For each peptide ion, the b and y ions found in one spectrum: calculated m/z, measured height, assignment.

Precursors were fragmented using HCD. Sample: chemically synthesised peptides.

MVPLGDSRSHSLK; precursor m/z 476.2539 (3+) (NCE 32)
1) 147.113   120 y1+
2) 231.116   150 b2+
3) 260.197   50 y2+
4) 347.229   50 y3+
5) 407.730   300 y7++
6) 493.754   250 y9++
7) 550.296   330 y10++
8) 571.320   10 y5+
9) 598.823   1000 y11++
10) 648.357   40 y12++
11) 814.453   80 y7+
12) 929.480   10 y8+
13) 986.501   190 y9+
14) 1099.585   80 y10+

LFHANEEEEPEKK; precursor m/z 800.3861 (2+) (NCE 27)
1) 147.113   40 y1+
2) 261.160   10 b2+
3) 275.208   130 y2+
4) 398.219   290 b3+
5) 469.256   100 b4+
6) 501.303   240 y4+
7) 583.299   50 b5+
8) 630.346   50 y5+
9) 670.310   1000 y11++
10) 712.341   60 b6+
11) 727.333   20 b12++
12) 743.844   160 y12++
13) 759.388   50 y6+
14) 841.384   40 b7+
15) 888.431   60 y7+
16) 970.427   70 b8+
17) 1017.474   50 y8+
18) 1099.469   220 b9+
19) 1131.516   200 y9+
20) 1202.554   280 y10+
21) 1325.564   120 b11+
22) 1339.612   70 y11+
23) 1453.659   30 b12+

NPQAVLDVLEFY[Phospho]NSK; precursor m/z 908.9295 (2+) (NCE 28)
1) 147.113   110 y1+
2) 340.162   390 b3+
3) 348.188   110 y3+
4) 411.199   520 b4+
5) 510.267   430 b5+
6) 591.217   220 y4+
7) 623.351   60 b6+
8) 738.286   240 y5+
9) 851.908   430 y14++
10) 867.328   240 y6+
11) 980.412   490 y7+
12) 1079.481   120 y8+
13) 1194.508   650 y9+
14) 1307.592   1000 y10+
15) 1406.660   540 y11+
16) 1477.697   440 y12+

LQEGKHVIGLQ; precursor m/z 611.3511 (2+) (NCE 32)
1) 147.076   1000 y1+
2) 242.150   450 b2+
3) 260.160   180 y2+
4) 317.182   90 y3+
5) 371.193   90 b3+
6) 396.722   50 b7++
7) 430.266   110 y4+
8) 453.264   30 b8++
9) 481.775   170 b9++
10) 490.780   50 y9++
11) 529.334   30 y5+
12) 538.317   90 b10++
13) 554.809   70 y10++
14) 666.393   60 y6+
15) 693.368   40 b6+
16) 792.436   220 b7+
17) 794.488   40 y7+
18) 851.510   130 y8+
19) 905.520   230 b8+
20) 962.542   270 b9+
21) 980.552   360 y9+
22) 1075.626   190 b10+

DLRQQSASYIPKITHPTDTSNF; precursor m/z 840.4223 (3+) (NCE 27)
1) 166.086   125 y1+
2) 280.129   125 y2+
3) 525.254   250 b9++
4) 581.796   125 b10++
5) 641.337   125 b5+
6) 679.341   750 y12++
7) 781.336   500 y7+
8) 799.406   125 b7+
9) 869.965   1000 b15++
10) 886.438   250 b8+
11) 1026.529   125 b18++
12) 1049.501   750 b9+
13) 1120.569   250 b20++
14) 1162.585   750 b10+
15) 1357.675   375 y12+

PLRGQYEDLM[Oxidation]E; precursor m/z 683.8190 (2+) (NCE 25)
1) 148.060   50 y1+
2) 295.096   580 y2+
3) 367.245   60 b3+
4) 408.180   160 y3+
5) 480.233   380 b8++
6) 523.207   60 y4+
7) 536.775   520 b9++
8) 552.325   110 b5+
9) 610.292   1000 b10++
10) 715.389   120 b6+
11) 815.313   40 y6+
12) 844.431   220 b7+
13) 959.458   520 b8+
14) 1072.542   750 b9+
15) 1156.494   40 y9+
16) 1219.578   60 b10+

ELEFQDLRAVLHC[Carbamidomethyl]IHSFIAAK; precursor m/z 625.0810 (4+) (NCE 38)
1) 147.113   1000 y1+
2) 218.150   650 y2+
3) 243.134   230 b2+
4) 289.187   570 y3+
5) 387.219   130 y7++
6) 402.271   150 y4+
7) 523.776   160 y9++
8) 541.636   70 y14+++
9) 549.340   130 y5+
10) 579.331   230 y15+++
11) 592.306   260 y10++
12) 617.673   170 y16+++
13) 621.317   110 b15+++
14) 636.372   460 y6+
15) 660.360   270 y17+++
16) 709.382   180 y18+++
17) 752.397   110 y19+++
18) 773.430   560 y7+
19) 862.943   110 b14++
20) 886.515   310 y8+
21) 974.989   80 b16++
22) 1046.545   290 y9+

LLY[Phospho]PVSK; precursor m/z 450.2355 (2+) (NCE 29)
1) 147.113   230 y1+
2) 227.175   220 b2+
3) 234.145   300 y2+
4) 393.694   210 y6++
5) 430.266   680 y4+
6) 470.205   280 b3+
7) 666.326   50 b5+
8) 673.296   1000 y5+
9) 786.380   720 y6+

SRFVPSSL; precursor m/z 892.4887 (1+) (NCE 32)
1) 219.134   60 y2+
2) 244.140   200 b2+
3) 306.166   80 y3+
4) 391.209   190 b3+
5) 403.219   1000 y4+
6) 490.277   330 b4+
7) 502.287   90 y5+
8) 587.330   30 b5+
9) 674.362   50 b6+
10) 761.394   140 b7+
11) 805.457   20 y7+

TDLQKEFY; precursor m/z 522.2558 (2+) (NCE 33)
1) 182.081   1000 y1+
2) 217.082   450 b2+
3) 329.150   180 y2+
4) 330.166   90 b3+
5) 414.219   40 y6++
6) 458.225   60 b4+
7) 586.287   280 y4+
8) 714.346   130 y5+
9) 715.362   240 b6+
10) 827.430   110 y6+
11) 862.430   140 b7+
12) 942.457   50 y7+

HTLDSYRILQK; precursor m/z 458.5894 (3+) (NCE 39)
1) 147.113   650 y1+
2) 239.114   890 b2+
3) 275.171   90 y2+
4) 352.198   60 b3+
5) 388.255   100 y3+
6) 410.756   40 y6++
7) 437.214   1000 b7++
8) 454.272   70 y7++
9) 467.225   170 b4+
10) 493.756   230 b8++
11) 501.340   50 y4+
12) 550.298   110 b9++
13) 554.257   80 b5+
14) 568.327   50 y9++
15) 614.328   50 b10++
16) 657.441   60 y5+
17) 717.320   30 b6+
18) 820.504   80 y6+
19) 873.421   60 b7+
20) 907.536   220 y7+
21) 986.505   40 b8+
22) 1022.563   390 y8+
23) 1135.647   40 y9+

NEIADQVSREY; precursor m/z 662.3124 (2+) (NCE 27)
1) 182.081   40 y1+
2) 244.093   1000 b2+
3) 311.124   30 y2+
4) 357.177   580 b3+
5) 428.214   120 b4+
6) 467.225   110 y3+
7) 507.254   30 b9++
8) 540.770   80 y9++
9) 543.241   50 b5+
10) 554.257   360 y4+
11) 571.775   60 b10++
12) 653.325   220 y5+
13) 671.299   40 b6+
14) 770.368   50 b7+
15) 781.384   170 y6+
16) 857.400   10 b8+
17) 896.411   350 y7+
18) 967.448   800 y8+
19) 1013.501   60 b9+
20) 1080.532   360 y9+
21) 1142.544   30 b10+

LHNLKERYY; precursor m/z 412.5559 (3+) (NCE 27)
1) 182.081   210 y1+
2) 251.150   140 b2+
3) 365.193   100 b3+
4) 379.695   30 y5++
5) 436.237   30 y6++
6) 446.262   20 b7++
7) 478.277   40 b4+
8) 493.259   180 y7++
9) 501.246   60 y3+
10) 527.793   30 b8++
11) 561.788   1000 y8++
12) 630.288   180 y4+
13) 758.383   60 y5+
14) 871.467   30 y6+
15) 985.510   40 y7+